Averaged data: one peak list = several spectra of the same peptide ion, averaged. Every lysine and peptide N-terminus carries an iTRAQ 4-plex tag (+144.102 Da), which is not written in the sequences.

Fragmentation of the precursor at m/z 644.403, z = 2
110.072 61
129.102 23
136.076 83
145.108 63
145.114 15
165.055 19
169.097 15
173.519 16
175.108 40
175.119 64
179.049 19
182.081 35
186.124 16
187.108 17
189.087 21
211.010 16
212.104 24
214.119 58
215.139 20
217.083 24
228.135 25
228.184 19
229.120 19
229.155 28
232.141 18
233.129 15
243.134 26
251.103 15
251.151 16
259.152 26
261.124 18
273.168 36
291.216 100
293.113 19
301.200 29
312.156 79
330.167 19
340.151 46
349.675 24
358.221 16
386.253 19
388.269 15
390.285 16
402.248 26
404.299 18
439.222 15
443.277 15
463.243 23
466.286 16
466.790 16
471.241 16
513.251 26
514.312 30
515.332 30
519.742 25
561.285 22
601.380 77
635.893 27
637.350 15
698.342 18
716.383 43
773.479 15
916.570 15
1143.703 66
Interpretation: NIKELLNR
Posterior probability: 90%
Modifications: only the fixed ones; Molecular formula: C51[13C]6H102N16[15N]2O15; Calculated mass: 1286.7914 Da; Residues the ladder does not order: K3-E4, L6-N7
Fragment ions: 145.108 (cleaved tag); 175.119 (y1); 259.152 (b1); 402.248 (y3); 515.332 (y4); 635.893 (parent-NH3²⁺); 773.479 (b4); 916.570 (y6)

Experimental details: In terms of species, the sample is from Plasmodium falciparum. The data were collected using HCD fragmentation.